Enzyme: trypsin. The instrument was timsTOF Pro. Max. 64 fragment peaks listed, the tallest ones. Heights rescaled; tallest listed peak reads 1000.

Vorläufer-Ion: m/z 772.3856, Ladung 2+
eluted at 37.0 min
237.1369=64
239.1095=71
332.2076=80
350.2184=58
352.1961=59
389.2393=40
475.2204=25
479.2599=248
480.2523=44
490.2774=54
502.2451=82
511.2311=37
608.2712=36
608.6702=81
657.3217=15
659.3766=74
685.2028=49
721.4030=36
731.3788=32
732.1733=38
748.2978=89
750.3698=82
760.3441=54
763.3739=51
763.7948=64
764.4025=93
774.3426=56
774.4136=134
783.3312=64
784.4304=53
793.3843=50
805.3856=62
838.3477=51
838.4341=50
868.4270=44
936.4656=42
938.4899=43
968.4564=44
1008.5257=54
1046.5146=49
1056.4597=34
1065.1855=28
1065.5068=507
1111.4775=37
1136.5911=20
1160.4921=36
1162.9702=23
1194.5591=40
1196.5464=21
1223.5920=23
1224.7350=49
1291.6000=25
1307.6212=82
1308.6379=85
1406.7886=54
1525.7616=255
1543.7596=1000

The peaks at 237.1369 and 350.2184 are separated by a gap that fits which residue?
The separation is 113.0815, consistent with leucine or isoleucine (L/I) at residue mass 113.0841.

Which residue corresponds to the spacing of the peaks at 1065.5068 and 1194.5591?
The distance between the peaks is 129.0523, which fits the residue mass of glutamate (E), 129.0426.

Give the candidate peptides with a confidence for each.
HVLEPYSNNPAFR, near certain

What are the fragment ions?
490.2774 (y4), 805.3856 (y7), 968.4564 (y8), 1065.5068 (y9), 1194.5591 (y10), 1307.6212 (y11), 237.1369 (b2), 350.2184 (b3), 479.2599 (b4), 332.2076 (b3-H2O), 763.3739 (precursor-H2O++), 1543.7596 (precursor)

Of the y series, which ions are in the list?
y4, y7, y8, y9, y10 and y11.